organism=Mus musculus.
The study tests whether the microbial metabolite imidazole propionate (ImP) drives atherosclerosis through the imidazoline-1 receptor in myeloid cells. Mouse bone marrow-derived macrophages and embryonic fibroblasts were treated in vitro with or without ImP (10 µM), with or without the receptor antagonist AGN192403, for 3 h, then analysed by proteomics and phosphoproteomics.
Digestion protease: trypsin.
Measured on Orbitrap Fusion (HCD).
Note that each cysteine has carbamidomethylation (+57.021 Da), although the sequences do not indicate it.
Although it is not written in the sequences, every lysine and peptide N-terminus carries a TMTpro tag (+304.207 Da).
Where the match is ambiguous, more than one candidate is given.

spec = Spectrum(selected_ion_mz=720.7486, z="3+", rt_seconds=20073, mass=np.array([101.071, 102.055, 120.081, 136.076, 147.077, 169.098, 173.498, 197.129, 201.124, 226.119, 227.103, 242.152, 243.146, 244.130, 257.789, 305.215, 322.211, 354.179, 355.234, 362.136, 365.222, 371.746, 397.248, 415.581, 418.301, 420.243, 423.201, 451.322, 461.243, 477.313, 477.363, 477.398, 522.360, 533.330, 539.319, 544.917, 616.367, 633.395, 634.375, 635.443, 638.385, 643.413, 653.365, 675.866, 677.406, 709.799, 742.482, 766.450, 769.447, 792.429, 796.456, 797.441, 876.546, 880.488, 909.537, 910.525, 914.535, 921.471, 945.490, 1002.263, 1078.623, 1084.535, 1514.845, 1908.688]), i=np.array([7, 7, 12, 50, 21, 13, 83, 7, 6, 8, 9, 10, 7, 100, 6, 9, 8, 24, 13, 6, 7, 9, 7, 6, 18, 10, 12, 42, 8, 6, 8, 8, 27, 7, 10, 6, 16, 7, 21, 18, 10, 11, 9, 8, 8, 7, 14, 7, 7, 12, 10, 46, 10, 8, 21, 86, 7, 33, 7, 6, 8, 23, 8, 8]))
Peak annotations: 244.130 is y2; 910.525 is b5; 136.076 is imm(Y); 797.441 is b4; 354.179 is int(PAGQ); 147.077 is y1; 634.375 is b3; 616.367 is b3-H2O; 355.234 is int(LLQ); 420.243 is b1; 227.103 is y2-NH3; 305.215 is intact tag; 1078.623 is b7; 226.119 is y2-H2O; 533.330 is b2; 101.071 is imm(Q); 769.447 is a4
First choice: N(+0.98)ITYLPAGQSVLLQLPQ, probability 99%
Mods: deamidation on N1
Molecular formula: C93[13C]7H163N21[15N]2O29
Precursor mass error: +3.6 ppm
Intensity explained: 43%
Bonds covered: 8 of 16
Source protein: Prohibitin 1 (Phb1, P67778)
Residues: 256-272
Organism: Mus musculus
Measured neutral mass: 2159.224 Da